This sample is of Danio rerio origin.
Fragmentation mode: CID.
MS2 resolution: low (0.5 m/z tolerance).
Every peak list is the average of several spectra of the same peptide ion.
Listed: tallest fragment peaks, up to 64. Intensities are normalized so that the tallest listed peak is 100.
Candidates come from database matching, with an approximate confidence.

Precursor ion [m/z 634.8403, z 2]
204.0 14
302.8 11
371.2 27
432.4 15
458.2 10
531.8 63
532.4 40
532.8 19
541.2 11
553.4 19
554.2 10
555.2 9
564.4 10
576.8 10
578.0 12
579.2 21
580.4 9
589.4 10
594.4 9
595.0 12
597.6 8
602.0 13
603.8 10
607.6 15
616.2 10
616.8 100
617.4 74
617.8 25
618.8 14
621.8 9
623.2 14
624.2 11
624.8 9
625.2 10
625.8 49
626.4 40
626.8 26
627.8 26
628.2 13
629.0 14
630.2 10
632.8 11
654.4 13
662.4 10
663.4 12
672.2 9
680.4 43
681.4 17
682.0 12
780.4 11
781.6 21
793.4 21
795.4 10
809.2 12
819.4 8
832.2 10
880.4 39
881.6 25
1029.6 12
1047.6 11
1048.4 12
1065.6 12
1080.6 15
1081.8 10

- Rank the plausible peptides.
  STTVSITFEVGK, very strong, 99%

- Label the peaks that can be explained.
  - y2, 204.0
- y4, 432.4
- y5, 579.2
- y6, 680.4
- y7, 793.4
- y8, 880.4
- y10, 1080.6
- b6, 589.4
- b10, 1065.6
- y10-18(2+), 531.8
- b4-18, 371.2
- b5-18, 458.2
- b8-18, 819.4
- precursor-18(2+), 625.8
- y6 M+1, 681.4
- y8 M+1, 881.6

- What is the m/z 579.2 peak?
  Ion: y5. m/z: 579.2. Corresponds to the last 5 residues (FEVGK), charge 1+.

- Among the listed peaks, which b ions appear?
  b6 and b10.